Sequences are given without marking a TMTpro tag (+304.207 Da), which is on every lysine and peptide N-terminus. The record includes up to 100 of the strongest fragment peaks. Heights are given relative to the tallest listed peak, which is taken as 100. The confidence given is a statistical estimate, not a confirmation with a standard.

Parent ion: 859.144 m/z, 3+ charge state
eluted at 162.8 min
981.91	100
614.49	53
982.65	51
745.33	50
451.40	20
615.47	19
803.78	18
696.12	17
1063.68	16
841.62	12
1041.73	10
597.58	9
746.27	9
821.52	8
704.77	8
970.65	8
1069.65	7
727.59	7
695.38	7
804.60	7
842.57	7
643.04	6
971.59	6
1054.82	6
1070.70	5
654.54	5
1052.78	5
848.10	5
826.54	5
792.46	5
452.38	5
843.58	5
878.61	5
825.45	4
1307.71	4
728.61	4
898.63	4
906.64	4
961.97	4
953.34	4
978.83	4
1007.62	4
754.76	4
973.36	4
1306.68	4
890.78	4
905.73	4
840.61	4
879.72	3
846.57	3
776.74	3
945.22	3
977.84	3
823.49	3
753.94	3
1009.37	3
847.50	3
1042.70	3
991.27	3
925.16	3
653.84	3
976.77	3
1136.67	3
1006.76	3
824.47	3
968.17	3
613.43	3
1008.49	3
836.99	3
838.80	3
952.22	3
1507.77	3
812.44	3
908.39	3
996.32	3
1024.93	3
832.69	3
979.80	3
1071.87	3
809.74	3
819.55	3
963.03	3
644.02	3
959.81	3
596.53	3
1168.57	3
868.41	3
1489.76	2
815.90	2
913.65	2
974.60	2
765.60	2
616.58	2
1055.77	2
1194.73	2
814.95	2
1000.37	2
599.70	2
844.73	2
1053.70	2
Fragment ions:
- 451.40: y(1)
- 452.38: y(1) isotope
- 597.58: b(8)++
- 614.49: y(2)
- 615.47: y(2) isotope
- 704.77: b(10)++
- 727.59: y(3)
- 728.61: y(3) isotope
- 745.33: b(11)-H2O++
- 803.78: b(12)++
- 841.62: y(4)
- 842.57: y(4) isotope
- 878.61: b(5)
- 970.65: y(5)
- 971.59: y(5) isotope
- 981.91: b(15)++
- 1007.62: b(6)
- 1008.49: b(6) isotope
- 1069.65: y(6)
- 1136.67: b(7)
- 1306.68: b(9)
Call: MTDLLEEGITVVENIYK, probability 99%
Molecular formula: C103[13C]14H193N21[15N]4O36S; Calculated mass: 2574.4112 Da; Protein: Syntaxin-binding protein 3 (STXBP3, O00186); Position in protein: 51-67; Protein's organism: Homo sapiens; Neutral mass: 2574.410 Da

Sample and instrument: The specimen is from Homo sapiens. Recorded for this sample: strain: HEK293T; material: cultured cells; extract: AHA-labelled newly synthesized proteins, streptavidin enrichment. Proteins were proteolysed with trypsin. Spectra were acquired by CID fragmentation; the instrument was Orbitrap Fusion Lumos. Low-resolution MS/MS; allow 0.5 m/z on fragment masses.